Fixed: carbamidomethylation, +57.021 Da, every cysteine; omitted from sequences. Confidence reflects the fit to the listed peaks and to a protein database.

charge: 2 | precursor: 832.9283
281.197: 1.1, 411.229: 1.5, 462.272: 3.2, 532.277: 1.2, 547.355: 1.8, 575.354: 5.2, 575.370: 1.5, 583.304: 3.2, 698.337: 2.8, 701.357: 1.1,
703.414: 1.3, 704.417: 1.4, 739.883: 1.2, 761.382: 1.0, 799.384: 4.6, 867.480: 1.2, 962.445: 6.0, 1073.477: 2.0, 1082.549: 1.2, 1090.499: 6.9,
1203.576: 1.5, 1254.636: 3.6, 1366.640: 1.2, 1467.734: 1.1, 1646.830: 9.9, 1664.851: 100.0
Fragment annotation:
y3 +YTK 411.229
y5 +AT 583.304
y6 +D 698.337
y7 +T 799.384
y8 +Y 962.445
y9 +Q 1090.499
y10 +L 1203.576
y11 +Y 1366.640
b4 462.272
b5 +L 575.354
b6 +Q 703.414
b9 +YTD 1082.549
b11 +AT 1254.636
y9-NH3 1073.477
b3-H2O 281.197
precursor 1664.851
Matches:
* KAVYLQYTDATYTK (prob. 0.99)
PTMs: none | Formula: C77H117N17O24 | Precursor mass error: -2.2 ppm | Share of listed intensity explained: 87% | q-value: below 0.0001 | Order not shown by the fragments: K1-V3, A10-T11, Y12-K14

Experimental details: Enzyme: trypsin. The mass spectrometer used for acquisition was timsTOF Pro.